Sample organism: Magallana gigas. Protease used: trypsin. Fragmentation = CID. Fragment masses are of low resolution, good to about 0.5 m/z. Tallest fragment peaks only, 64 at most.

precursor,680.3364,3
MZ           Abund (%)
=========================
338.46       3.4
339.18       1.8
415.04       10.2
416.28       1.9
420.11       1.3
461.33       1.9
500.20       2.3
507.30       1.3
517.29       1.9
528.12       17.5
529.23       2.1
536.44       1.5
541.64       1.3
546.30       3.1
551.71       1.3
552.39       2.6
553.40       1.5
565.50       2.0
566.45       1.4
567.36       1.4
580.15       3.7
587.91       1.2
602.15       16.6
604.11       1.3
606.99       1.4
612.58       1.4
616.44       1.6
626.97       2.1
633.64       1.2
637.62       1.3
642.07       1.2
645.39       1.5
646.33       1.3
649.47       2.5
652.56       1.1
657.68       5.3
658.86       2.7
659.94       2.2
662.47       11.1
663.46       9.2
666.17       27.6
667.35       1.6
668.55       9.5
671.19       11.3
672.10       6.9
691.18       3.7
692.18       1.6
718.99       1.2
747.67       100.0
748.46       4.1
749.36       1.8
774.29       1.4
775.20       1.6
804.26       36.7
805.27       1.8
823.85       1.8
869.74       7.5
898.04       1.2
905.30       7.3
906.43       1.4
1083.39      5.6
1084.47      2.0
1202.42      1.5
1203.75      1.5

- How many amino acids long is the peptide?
  18 residues long.

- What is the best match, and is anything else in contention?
  ETAMLYQPGVSSETNKQR
Estimated probability: 0.99

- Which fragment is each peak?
  415.04 → b4-H2O
528.12 → b5-H2O or y4-NH3
546.30 → b5
602.15 → y11++
666.17 → y12++
691.18 → b6-H2O
692.18 → b6-H2O M+1
747.67 → y13++
804.26 → y14++
869.74 → y15++
905.30 → y16++

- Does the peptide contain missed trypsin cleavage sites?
  The enzyme failed to cut after K16, giving a count of 1.

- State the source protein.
  Aminopeptidase N (A0A8W8MFB7), residues 1296 to 1313; it is shared, with other genes numbering 1.

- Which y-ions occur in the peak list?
  y11, y12, y13, y14, y15 and y16.

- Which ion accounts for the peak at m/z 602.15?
  m/z 602.15, ion y11++, the last 11 residues (PGVSSETNKQR), charge 2+.